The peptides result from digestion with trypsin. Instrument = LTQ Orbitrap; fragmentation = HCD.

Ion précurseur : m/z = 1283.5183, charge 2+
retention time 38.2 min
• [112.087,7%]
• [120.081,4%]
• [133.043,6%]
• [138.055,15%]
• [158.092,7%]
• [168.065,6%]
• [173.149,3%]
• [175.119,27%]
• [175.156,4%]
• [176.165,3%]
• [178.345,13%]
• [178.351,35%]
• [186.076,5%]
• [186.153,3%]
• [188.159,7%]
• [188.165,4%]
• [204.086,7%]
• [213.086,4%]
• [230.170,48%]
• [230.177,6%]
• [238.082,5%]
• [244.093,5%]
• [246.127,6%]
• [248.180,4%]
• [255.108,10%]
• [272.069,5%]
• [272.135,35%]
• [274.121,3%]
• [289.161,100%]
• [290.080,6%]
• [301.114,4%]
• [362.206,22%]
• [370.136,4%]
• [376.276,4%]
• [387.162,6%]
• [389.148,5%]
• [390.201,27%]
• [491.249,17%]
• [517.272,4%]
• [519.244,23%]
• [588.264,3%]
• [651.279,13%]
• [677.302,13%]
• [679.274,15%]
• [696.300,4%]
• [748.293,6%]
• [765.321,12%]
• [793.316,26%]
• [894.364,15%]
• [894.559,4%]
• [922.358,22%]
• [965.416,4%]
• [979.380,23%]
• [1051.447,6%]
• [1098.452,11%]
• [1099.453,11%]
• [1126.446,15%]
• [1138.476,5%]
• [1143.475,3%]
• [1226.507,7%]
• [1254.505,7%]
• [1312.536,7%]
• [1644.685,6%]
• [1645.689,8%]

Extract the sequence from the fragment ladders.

The neutral mass calculated from the precursor m/z 1283.5183 and charge 2+ is 2565.022 Da.

The y series is read from the C-terminus and starts from water plus a proton (19.018):
y1 175.119: +156.101 = R
y2 289.161: +114.042 = N
y4 517.272: +228.111 = possibly D + L/I, or E + V, or M + P
y5 677.302: +160.030 = C(+57.02)
y ion 1051.447: +374.145 = an unread stretch
y ion 1138.476: +87.029 = S
y ion 1312.536: +174.060 = maybe S + S
y ion 1644.685: +332.149 = an unread stretch
MH+ - last y ion: 921.34 = an unread stretch

b series, reading in from the N-terminus, initial value a proton (1.007):
b1 390.201: +389.194 = C(+57.02) with the terminal +229.16
b2 519.244: +129.043 = E
b3 679.274: +160.030 = C(+57.02)
b4 793.316: +114.042 = N
b5 922.358: +129.042 = E
b6 979.380: +57.022 = G
b7 1126.446: +147.066 = F
b8 1254.505: +128.059 = Q

From these steps alone: (+229.16)-C(+57.02)EC(+57.02)NEGFQ[174.060 Da]S[374.145 Da]C(+57.02)[228.111 Da]NR.

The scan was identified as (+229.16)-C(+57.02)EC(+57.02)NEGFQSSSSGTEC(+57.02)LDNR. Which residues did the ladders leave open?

- SS: calculated 174.064, observed 174.060
- SGTE: calculated 374.144, observed 374.145
- LD: calculated 228.111, observed 228.111
The peptide's calculated mass is 2565.037 Da.

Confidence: very high
Assignments: 175.119 = y(1), 289.161 = y(2), 517.272 = y(4), 677.302 = y(5), 1051.447 = y(9), 1138.476 = y(10), 1312.536 = y(12), 1644.685 = y(15), 390.201 = b(1), 519.244 = b(2), 679.274 = b(3), 793.316 = b(4), 922.358 = b(5), 979.380 = b(6), 1126.446 = b(7), 1254.505 = b(8), 158.092 = y(1)-NH3, 272.135 = y(2)-NH3, 387.162 = y(3)-NH3, 362.206 = a(1), 491.249 = a(2), 651.279 = a(3), 765.321 = a(4), 894.364 = a(5), 1098.452 = a(7), 1226.507 = a(8), 244.093 = internal-NE, 246.127 = internal-C(+57.02)L-CO, 272.069 = internal-EC(+57.02)-H2O, 274.121 = internal-C(+57.02)L, 290.080 = internal-EC(+57.02), 301.114 = internal-NEG, 389.148 = internal-C(+57.02)LD, 112.087 = immonium R-NH3, 120.081 = immonium F, 133.043 = immonium C(cam), 230.170 = whole tag, 1099.453 = a(7) M+1, 1645.689 = y(15) M+1